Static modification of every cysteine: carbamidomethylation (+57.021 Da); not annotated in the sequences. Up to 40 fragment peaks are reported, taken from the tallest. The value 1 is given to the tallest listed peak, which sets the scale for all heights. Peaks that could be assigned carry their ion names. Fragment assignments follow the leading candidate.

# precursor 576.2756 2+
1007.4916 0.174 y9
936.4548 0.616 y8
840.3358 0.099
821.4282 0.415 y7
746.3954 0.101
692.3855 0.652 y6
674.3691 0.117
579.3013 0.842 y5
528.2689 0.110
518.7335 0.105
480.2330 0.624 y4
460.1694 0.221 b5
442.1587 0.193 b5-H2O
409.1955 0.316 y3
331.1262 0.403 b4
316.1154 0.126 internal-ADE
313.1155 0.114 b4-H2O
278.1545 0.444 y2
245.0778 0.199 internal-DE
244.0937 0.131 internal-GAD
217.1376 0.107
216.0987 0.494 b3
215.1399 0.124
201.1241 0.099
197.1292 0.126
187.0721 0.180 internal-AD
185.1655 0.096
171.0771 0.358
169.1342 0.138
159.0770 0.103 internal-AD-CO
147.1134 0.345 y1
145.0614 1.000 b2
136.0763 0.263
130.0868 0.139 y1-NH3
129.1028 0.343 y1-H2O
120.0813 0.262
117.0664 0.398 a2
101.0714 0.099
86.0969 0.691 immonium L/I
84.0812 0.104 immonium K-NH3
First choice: SGADEIVAMMK, probability 0.99
Modifications: none
Molecular formula: C47H82N12O17S2
Share of listed intensity explained: 81%
Cleavages seen: 9 of 10
Precursor neutral mass: 1150.537 Da

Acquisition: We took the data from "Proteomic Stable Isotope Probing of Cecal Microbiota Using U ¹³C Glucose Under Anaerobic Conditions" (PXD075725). Digestion: trypsin. The instrument in this experiment was Orbitrap Fusion Lumos; ions were fragmented by HCD.